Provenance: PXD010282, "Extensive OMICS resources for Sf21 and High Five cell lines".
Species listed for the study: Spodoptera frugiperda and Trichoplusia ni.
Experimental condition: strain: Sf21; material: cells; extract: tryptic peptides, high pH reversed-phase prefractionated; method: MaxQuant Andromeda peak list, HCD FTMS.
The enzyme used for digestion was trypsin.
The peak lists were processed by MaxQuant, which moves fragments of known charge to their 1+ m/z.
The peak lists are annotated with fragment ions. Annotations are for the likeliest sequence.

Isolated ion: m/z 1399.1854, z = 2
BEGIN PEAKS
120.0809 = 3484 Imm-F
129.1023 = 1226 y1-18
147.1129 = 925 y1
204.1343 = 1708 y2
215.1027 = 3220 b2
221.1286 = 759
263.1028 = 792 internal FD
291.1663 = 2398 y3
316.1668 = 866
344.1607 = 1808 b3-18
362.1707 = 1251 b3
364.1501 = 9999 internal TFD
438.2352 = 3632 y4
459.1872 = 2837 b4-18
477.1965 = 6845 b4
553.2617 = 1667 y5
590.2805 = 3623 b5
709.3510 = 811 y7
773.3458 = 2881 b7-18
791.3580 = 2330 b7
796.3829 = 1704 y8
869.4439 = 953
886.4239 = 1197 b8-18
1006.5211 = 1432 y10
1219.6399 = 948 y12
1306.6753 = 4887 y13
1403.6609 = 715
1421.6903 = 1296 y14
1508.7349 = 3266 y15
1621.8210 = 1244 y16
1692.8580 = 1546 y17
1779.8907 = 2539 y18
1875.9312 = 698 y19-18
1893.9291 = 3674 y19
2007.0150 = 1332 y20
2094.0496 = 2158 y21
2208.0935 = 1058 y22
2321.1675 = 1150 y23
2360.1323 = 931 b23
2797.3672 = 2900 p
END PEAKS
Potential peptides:
* [Acetyl]-ATFDLNSINSALSDSGRPISGVDFSGK - 0.99
Elemental formula: C120H189N33O44; Monoisotopic mass: 2796.3566 Da; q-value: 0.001; Order taken from the database: A1-T2, G16-R17, P18-I19, G21-V22